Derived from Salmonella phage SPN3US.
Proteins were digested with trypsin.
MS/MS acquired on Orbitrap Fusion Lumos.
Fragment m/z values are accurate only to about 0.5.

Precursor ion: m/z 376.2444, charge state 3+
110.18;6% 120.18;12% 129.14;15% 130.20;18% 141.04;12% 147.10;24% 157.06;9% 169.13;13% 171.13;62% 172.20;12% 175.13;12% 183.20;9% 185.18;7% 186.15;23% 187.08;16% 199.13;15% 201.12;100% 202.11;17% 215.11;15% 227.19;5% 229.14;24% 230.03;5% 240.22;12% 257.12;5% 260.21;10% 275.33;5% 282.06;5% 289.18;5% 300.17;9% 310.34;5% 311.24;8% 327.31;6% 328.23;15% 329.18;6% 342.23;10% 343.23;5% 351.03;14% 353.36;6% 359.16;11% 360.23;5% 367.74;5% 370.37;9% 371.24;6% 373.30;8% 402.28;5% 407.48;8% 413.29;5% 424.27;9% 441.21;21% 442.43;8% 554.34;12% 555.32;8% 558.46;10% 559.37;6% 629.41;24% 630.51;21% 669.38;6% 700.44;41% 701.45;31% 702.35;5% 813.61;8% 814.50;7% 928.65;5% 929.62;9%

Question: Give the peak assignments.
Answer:
a2: 171.13
y6: 700.44
y5: 629.41
y1: 147.10
b2: 199.13
y1-H2O: 129.14
y6²⁺: 351.03
y4: 558.46
y2: 260.21
p-H2O³⁺: 370.37
y7: 813.61
y3: 373.30
y7²⁺: 407.48
y8: 928.65
y8³⁺: 310.34

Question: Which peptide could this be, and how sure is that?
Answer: VVDLAAK(cam)LLK
Est. probability: 90%

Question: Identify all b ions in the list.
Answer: b2.

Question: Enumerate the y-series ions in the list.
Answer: y1, y2, y3, y4, y5, y6, y7 and y8.